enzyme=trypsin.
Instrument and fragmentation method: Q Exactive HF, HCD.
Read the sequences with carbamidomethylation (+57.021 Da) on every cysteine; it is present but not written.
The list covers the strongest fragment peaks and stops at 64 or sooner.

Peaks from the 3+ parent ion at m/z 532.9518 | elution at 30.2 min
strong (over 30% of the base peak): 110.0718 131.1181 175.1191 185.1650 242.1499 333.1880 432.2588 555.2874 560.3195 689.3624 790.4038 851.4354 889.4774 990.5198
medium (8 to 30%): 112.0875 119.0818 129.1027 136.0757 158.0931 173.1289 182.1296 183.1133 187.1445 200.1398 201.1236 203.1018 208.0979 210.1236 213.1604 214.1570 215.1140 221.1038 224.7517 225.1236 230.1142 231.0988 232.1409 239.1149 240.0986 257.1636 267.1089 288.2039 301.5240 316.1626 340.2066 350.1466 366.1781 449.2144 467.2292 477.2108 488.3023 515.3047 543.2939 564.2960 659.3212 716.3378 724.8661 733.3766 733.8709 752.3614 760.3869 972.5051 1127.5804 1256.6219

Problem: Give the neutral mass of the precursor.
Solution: 1595.834 Da, which is the difference m/z − 1.00728 multiplied by 3.

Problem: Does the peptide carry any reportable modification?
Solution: No modification to report.

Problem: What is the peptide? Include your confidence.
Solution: IQVEHTVTEQVTGR, 0.99

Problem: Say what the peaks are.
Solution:
mz,ion
790.4038,y7+
110.0718,imm(H)
175.1191,y1+
333.1880,y3+
432.2588,y4+
560.3195,y5+
990.5198,y9+
242.1499,b2+
889.4774,y8+
555.2874,y10-H2O++
689.3624,y6+
232.1409,y2+
733.8709,y13-NH3++
158.0931,y1-NH3+
183.1133,internal TV-H2O
366.1781,internal VEH
267.1089,internal EH
239.1149,internal HT
564.2960,y10++
201.1236,internal TV
543.2939,y5-NH3+
225.1236,b2-NH3+
316.1626,y3-NH3+
173.1289,internal TV-CO
1127.5804,y10+
733.3766,y13-H2O++
221.1038,internal HT-H2O
112.0875,imm(R-NH3)
214.1570,a2+
215.1140,y2-NH3+
1256.6219,y11+
972.5051,y9-H2O+
231.0988,internal TE
203.1018,internal TE-CO

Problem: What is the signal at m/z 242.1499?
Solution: The signal at m/z 242.1499 is annotated b2+: the first 2 residues (IQ), charge 1+.

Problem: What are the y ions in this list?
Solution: y1, y2, y3, y4, y5, y6, y7, y8, y9, y10 and y11.

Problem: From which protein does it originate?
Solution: Pyruvate carboxylase (OGH68_01335, A0ABY6HZW2), residues 293 to 306.